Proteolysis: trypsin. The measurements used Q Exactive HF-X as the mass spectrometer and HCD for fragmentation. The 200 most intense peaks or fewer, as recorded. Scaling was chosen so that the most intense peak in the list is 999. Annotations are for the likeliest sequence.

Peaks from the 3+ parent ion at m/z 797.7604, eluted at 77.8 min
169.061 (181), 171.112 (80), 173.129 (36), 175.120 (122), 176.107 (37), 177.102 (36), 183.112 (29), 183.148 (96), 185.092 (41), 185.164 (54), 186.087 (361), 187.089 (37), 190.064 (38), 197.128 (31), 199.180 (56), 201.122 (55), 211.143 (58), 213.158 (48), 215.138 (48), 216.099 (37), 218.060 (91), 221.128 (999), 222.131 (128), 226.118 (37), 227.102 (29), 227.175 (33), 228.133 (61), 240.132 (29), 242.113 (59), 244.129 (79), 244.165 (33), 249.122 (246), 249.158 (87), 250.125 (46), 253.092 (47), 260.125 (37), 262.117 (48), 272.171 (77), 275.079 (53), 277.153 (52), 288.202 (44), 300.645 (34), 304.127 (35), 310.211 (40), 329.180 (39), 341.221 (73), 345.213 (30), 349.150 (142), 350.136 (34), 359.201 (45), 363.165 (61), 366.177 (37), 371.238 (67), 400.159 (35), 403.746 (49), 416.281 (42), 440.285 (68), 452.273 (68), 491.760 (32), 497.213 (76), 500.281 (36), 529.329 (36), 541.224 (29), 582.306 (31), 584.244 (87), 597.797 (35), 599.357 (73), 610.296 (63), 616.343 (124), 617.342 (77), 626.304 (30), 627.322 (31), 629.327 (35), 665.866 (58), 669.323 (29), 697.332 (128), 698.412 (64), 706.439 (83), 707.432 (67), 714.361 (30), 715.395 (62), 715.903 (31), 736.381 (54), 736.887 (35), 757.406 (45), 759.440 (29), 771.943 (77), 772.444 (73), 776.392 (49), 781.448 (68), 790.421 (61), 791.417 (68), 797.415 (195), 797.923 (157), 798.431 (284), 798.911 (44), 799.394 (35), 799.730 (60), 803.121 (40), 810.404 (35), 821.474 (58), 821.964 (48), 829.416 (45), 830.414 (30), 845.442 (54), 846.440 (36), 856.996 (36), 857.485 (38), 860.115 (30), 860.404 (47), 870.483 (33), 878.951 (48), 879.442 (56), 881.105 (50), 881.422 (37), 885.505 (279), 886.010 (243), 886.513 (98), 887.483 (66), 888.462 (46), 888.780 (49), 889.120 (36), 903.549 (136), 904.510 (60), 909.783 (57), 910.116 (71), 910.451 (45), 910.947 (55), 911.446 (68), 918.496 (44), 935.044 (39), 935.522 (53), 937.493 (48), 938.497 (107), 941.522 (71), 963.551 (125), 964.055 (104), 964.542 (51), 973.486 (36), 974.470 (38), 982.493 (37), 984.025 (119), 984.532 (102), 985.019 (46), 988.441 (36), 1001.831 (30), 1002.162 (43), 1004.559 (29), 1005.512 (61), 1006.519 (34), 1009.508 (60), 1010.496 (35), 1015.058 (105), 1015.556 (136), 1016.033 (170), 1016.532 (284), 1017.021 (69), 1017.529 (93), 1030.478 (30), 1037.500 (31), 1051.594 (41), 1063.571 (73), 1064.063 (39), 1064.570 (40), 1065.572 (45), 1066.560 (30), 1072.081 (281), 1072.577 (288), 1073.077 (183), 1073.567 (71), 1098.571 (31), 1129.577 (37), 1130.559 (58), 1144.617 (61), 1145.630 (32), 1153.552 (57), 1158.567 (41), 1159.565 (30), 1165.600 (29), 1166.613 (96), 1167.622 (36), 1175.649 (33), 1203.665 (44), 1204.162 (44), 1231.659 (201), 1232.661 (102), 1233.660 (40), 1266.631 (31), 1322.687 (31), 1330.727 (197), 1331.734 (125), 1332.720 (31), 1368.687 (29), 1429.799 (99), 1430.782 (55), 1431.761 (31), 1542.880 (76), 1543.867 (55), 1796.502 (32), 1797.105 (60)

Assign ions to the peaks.
- 175.120: y1
- 288.202: y2
- 759.440: y6
- 887.483: y7
- 1016.532: y8
- 1144.617: y9
- 1231.659: y10
- 1330.727: y11
- 665.866: y11^2
- 1429.799: y12
- 715.395: y12^2
- 1542.880: y13
- 771.943: y13^2
- 821.474: y14^2
- 856.996: y15^2
- 885.505: y16^2
- 935.044: y17^2
- 963.551: y18^2
- 1015.058: y19^2
- 1072.081: y20^2
- 249.122: b2
- 363.165: b3
- 1063.571: y20-17^2
- 221.128: a2
- 171.112: internal AV
- 185.164: internal VL-28
- 190.064: internal NC-28
- 199.180: internal IL-28
- 213.158: internal VL
- 218.060: internal NC
- 227.175: internal IL
- 228.133: internal VGA
- 262.117: internal FN
- 275.079: internal NCG
- 222.131: a2 isotope
- 250.125: b2 isotope
- 772.444: y13^2 isotope
- 886.010: y16^2 isotope
- 886.513: y16^2 2nd isotope
- 964.055: y18^2 isotope
- 1015.556: y19^2 isotope
- 1017.529: y8 isotope
- 1072.577: y20^2 isotope
- 1073.077: y20^2 2nd isotope
- 1145.630: y9 isotope
- 1232.661: y10 isotope
- 1233.660: y10 2nd isotope
- 1331.734: y11 isotope

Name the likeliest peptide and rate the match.
TFNCGVGAVLVVSKEQTEQILR
Assignment confidence: confident, 99%
Other candidates: none close

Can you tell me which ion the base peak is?
Assignment for m/z 221.128: a2, i.e. the first 2 residues (TF), charge 1+, minus CO.